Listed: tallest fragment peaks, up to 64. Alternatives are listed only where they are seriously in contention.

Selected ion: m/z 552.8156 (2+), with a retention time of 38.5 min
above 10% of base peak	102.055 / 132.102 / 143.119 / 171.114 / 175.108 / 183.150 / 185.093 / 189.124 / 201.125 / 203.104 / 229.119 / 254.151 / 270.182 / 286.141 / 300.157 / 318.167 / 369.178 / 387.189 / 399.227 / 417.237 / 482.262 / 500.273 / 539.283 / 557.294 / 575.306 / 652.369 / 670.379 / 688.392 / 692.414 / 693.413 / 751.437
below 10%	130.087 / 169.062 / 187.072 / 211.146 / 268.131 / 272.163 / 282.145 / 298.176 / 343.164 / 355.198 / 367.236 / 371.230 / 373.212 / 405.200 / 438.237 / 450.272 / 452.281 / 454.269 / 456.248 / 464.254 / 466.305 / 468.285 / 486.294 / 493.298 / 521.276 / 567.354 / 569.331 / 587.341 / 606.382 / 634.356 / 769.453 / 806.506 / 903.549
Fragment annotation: 189.124 [y2], 132.102 [y1], 229.119 [int VE], 300.157 [y3-H2O], 387.189 [b4-H2O], 102.055 [E immonium], 203.104 [b2], 286.141 [b3-H2O], 670.379 [b7-H2O], 318.167 [y3], 557.294 [b6-H2O], 201.125 [int VE-CO], 417.237 [y4], 399.227 [y4-H2O], 254.151 [int TIG-H2O], 175.108 [a2], 500.273 [b5-H2O], 171.114 [y2-H2O], 270.182 [int GLV], 185.093 [b2-H2O], 575.306 [b6], 688.392 [b7], 169.062 [int EG-H2O], 405.200 [b4], 569.331 [y6-H2O], 187.072 [int EG], 769.453 [b8-H2O], 272.163 [int TIG], 373.212 [int TTIG], 587.341 [y6]
Rank 1: TTTTIGLVEGL
Probability correct: 99%
Chemical formula: C48H85N11O18
Error: +8.4 ppm
Matched intensity: 65%
Cleavages seen: 8 of 10
Measured neutral mass: 1103.617 Da
Peptide ends: one end was not made by the enzyme
Residues whose order the peaks leave open: none

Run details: Biological source: Desulfofundulus sp. TPOSR. Recorded for this sample: strain: TPOSR (DSM 110707); genome: GCF_011393055.1; material: cells; treatment: methanol (20 mM) as electron donor; time: mid-exponential phase. Cleavage enzyme: trypsin. Fragmentation was carried out by HCD, with Orbitrap Exploris 480 as the instrument.